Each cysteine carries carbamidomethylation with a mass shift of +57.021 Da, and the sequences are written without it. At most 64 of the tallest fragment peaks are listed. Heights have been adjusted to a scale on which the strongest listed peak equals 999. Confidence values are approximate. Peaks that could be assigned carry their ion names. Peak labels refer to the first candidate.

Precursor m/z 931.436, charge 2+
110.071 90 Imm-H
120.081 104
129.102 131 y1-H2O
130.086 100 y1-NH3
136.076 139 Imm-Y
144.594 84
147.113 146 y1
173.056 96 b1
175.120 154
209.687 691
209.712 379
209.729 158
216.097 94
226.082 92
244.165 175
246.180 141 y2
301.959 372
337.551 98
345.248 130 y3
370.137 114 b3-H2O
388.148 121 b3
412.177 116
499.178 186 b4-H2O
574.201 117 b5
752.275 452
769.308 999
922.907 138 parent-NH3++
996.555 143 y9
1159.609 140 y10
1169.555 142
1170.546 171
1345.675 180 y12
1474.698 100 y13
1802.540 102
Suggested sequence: [Carbamyl]-ENTEGEYSGLEHQVVK
Conf.: likely
Could also be: nothing close
Neutral mass: 1860.857 Da

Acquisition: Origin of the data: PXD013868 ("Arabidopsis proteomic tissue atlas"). In terms of species, the sample is from Arabidopsis thaliana. Sample details: strain: Columbia-0; genotype: wild type. Enzymatic digestion was performed using trypsin. The mass spectrometer used was Q Exactive HF, with HCD as the fragmentation method.